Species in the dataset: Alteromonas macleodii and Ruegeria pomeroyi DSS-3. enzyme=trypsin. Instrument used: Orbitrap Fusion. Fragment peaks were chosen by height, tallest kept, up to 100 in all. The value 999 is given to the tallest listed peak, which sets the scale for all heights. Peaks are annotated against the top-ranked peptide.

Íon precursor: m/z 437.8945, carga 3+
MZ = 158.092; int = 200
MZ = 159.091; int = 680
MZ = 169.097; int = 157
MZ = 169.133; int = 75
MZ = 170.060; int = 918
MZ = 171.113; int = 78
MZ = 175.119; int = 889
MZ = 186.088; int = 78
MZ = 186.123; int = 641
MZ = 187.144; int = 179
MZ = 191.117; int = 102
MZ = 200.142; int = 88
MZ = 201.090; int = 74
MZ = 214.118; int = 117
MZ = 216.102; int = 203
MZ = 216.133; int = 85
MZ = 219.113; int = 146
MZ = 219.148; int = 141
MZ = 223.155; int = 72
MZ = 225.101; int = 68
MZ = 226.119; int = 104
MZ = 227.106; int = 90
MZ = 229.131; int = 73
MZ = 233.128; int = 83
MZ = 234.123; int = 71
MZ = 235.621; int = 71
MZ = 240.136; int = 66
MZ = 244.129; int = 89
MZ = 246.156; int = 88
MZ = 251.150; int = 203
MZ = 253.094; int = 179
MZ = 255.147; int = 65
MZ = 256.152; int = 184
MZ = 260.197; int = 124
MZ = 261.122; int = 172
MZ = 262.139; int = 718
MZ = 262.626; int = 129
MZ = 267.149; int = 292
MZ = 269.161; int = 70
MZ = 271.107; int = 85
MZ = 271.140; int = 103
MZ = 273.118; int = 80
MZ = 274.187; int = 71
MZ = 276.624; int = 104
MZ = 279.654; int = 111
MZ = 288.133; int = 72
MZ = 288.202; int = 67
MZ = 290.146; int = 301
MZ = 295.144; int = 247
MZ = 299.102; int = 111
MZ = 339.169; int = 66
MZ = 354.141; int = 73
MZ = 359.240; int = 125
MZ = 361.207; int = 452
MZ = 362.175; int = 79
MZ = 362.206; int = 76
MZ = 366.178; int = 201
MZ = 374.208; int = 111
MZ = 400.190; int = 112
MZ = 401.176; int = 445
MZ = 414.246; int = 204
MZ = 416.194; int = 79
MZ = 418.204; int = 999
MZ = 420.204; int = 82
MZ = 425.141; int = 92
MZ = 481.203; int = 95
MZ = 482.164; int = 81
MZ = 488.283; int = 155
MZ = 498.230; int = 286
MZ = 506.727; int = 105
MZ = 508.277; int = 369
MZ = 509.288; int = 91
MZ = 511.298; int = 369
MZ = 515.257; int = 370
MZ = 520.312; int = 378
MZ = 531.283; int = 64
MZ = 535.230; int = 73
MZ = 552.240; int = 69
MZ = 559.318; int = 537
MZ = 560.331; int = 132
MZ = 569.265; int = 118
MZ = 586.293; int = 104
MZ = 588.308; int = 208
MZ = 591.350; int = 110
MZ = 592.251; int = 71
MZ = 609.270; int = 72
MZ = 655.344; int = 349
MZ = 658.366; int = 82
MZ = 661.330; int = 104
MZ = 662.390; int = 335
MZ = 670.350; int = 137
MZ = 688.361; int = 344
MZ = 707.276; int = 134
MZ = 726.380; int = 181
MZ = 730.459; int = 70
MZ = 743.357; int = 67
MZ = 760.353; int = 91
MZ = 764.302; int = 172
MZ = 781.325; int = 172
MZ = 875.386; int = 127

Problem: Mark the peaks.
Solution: 262.139 -> y2 +DK; 361.207 -> y3 +V; 508.277 -> y4 +F; 655.344 -> y5 +F; 726.380 -> y6 +A; 216.133 -> b2 +SK; 515.257 -> b5 +ANN; 586.293 -> b6 +A; 244.129 -> y2-H2O; 269.161 -> b3-H2O; 498.230 -> b5-NH3; 569.265 -> b6-NH3

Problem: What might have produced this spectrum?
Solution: SKANNAAFFVDK, probability 99%
Probably co-isolated: WLHDGDGLQDR [z=3] - 175.119 -> y1; 290.146 -> y2; 418.204 -> y3; 588.308 -> y5; 760.353 -> y7; 781.325 -> b7; 875.386 -> y8